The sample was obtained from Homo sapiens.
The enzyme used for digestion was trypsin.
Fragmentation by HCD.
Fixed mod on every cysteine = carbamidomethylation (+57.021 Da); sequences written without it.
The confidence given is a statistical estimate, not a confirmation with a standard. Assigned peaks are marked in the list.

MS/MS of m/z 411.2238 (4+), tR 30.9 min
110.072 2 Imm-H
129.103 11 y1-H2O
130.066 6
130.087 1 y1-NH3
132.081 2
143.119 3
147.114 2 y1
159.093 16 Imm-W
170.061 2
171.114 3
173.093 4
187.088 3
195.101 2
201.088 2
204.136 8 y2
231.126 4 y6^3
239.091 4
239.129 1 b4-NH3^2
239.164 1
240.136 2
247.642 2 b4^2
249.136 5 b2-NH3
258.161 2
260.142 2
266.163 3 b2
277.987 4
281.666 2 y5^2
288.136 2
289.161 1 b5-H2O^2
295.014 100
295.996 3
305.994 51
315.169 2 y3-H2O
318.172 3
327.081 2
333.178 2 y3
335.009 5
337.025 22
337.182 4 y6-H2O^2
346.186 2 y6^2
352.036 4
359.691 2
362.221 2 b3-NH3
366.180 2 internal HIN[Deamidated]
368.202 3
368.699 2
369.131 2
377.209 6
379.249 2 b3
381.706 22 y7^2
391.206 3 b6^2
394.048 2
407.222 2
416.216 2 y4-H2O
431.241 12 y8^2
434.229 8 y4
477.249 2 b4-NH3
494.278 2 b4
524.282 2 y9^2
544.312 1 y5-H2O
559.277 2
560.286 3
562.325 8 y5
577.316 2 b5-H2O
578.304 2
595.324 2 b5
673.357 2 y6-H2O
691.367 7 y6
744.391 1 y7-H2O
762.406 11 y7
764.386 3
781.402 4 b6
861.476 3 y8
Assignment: KHIN[Deamidated]TWVAEKTEGK (0.99)
Modified residues: deamidation on N4; Theoretical neutral mass: 1640.8522 Da; Share of listed intensity explained: 39%; Backbone bonds with an ion: 12 of 13; Taxon: Homo sapiens; Observed mass: 1640.866 Da; Order not shown by the fragments: K1-H2